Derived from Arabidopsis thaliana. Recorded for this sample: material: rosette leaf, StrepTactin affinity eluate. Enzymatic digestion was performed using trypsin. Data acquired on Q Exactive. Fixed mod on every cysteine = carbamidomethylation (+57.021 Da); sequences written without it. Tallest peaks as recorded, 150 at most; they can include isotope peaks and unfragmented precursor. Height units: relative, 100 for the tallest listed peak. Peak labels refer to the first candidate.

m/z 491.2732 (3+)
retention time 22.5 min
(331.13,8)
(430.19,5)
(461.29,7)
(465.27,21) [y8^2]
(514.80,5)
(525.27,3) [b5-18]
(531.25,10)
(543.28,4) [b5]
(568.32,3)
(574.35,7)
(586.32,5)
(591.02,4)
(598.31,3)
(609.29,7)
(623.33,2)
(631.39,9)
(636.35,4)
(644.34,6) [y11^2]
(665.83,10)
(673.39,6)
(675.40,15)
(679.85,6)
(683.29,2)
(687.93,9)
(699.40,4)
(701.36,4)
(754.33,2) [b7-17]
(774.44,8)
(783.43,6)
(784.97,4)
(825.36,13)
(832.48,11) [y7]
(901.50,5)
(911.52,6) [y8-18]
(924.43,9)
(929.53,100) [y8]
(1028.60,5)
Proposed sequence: ALTEQPMLSGRLR (confidence 0.85)
Modified residues: none
Calculated mass: 1470.7977 Da
Precursor mass error: +0.1 ppm
Cleavages seen: 3 of 12
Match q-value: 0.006
Measured neutral mass: 1470.798 Da
Residues the ladder does not order: A1-L2, T3-Q5, M7-R13